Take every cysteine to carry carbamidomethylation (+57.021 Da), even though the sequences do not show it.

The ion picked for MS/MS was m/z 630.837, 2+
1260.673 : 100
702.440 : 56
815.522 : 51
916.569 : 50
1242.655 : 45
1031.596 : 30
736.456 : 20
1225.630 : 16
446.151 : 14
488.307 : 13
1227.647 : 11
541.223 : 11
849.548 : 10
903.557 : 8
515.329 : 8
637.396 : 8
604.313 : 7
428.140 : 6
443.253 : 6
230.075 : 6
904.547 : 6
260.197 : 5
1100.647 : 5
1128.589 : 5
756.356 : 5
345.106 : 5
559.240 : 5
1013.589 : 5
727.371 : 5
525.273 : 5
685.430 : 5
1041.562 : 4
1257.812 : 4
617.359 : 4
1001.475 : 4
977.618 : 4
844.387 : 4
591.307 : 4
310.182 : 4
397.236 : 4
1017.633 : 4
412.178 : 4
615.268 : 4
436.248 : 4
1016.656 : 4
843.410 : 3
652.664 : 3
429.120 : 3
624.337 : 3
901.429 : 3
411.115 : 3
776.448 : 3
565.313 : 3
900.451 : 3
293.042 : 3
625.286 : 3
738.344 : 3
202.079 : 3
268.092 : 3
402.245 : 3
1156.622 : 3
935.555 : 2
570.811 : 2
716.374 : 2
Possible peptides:
  DNDTLK(+86.04)DLLK - 90%
Mods: hydroxyisobutyrylation on K6
Chemical formula: C54H93N13O21
Monoisotopic mass: 1259.6609 Da
Matched intensity: 57%
Cleavages seen: 6 of 9
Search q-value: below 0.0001
Precursor neutral mass: 1259.659 Da
Residues whose order the peaks leave open: D1-N2, D7-L8, L9-K10
Fragment annotation:
1260.673 : 100 (parent)
702.440 : 56 (y5)
815.522 : 51 (y6)
916.569 : 50 (y7)
1242.655 : 45 (?)
1031.596 : 30 (y8)
736.456 : 20 (?)
1225.630 : 16 (?)
446.151 : 14 (b4)
488.307 : 13 (y4)
1227.647 : 11 (?)
541.223 : 11 (b5-H2O)
849.548 : 10 (?)
903.557 : 8 (?)
515.329 : 8 (?)
637.396 : 8 (?)
604.313 : 7 (?)
428.140 : 6 (b4-H2O)
443.253 : 6 (?)
230.075 : 6 (b2)
904.547 : 6 (?)
260.197 : 5 (y2)
1100.647 : 5 (?)
1128.589 : 5 (?)
756.356 : 5 (?)
345.106 : 5 (b3)
559.240 : 5 (b5)
1013.589 : 5 (y8-H2O)
727.371 : 5 (?)
525.273 : 5 (?)
685.430 : 5 (?)
1041.562 : 4 (?)
1257.812 : 4 (?)
617.359 : 4 (?)
1001.475 : 4 (b8)
977.618 : 4 (?)
844.387 : 4 (?)
591.307 : 4 (?)
310.182 : 4 (?)
397.236 : 4 (?)
1017.633 : 4 (?)
412.178 : 4 (?)
615.268 : 4 (?)
436.248 : 4 (?)
1016.656 : 4 (?)
843.410 : 3 (?)
652.664 : 3 (?)
429.120 : 3 (b4-NH3)
624.337 : 3 (?)
901.429 : 3 (?)
411.115 : 3 (?)
776.448 : 3 (?)
565.313 : 3 (?)
900.451 : 3 (?)
293.042 : 3 (?)
625.286 : 3 (?)
738.344 : 3 (?)
202.079 : 3 (a2)
268.092 : 3 (?)
402.245 : 3 (?)
1156.622 : 3 (?)
935.555 : 2 (?)
570.811 : 2 (?)
716.374 : 2 (?)

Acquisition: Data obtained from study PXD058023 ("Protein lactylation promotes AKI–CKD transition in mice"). Biological source: Mus musculus. Recorded for this sample: material: kidney. The digestion used trypsin. Acquisition was done on timsTOF Pro. Charge deconvolution was applied to those fragments whose charge was readable.